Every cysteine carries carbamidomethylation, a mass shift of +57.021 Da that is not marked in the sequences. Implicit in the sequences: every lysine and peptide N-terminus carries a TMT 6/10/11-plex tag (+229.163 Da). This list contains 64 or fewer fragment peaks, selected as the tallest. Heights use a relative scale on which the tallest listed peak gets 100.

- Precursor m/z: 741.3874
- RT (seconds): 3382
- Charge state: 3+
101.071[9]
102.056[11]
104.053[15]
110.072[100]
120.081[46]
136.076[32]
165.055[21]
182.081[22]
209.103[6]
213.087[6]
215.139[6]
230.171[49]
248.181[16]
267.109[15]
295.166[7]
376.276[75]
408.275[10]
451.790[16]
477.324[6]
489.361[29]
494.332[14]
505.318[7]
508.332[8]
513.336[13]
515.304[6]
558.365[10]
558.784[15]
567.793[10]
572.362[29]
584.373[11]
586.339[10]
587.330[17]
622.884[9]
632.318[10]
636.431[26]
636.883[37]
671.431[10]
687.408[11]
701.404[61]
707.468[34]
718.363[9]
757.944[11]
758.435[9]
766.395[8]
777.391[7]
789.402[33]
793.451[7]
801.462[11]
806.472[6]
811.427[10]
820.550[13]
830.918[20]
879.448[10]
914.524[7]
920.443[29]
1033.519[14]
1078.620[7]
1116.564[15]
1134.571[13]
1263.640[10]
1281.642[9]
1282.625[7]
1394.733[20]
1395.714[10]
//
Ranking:
1) IEDMAMLTFLHEPAVLY [high]
PTMs: only the fixed ones
Monoisotopic mass: 2221.1366 Da
Bond coverage: 13 of 16
Protein: Myosin-7 (MYH7, P12883)
Termini: one end was not made by the enzyme
Assigned peaks: 110.072 (immonium H) | 230.171 (whole tag) | 120.081 (immonium F) | 789.402 (b5) | 136.076 (immonium Y) | 920.443 (b6) | 182.081 (y1) | 1394.733 (b10) | 830.918 (b12++) | 587.330 (b3) | 104.053 (immonium M) | 1116.564 (b8-H2O) | 1033.519 (b7) | 1134.571 (b8) | 102.056 (immonium E) | 1263.640 (b9-H2O) | 879.448 (b13++) | 718.363 (b4) | 1281.642 (b9) | 766.395 (b11++) | 295.166 (y2)

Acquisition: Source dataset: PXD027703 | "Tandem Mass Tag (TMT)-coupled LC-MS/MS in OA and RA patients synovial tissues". The sample derives from Homo sapiens. Experimental condition: run type: fraction series; material: synovial tissue; mixed groups: rheumatoid arthritis pools and osteoarthritis pools; extract: high pH reversed-phase peptide fraction. Protease: trypsin. Precursors were fragmented using HCD; instrument: Q Exactive.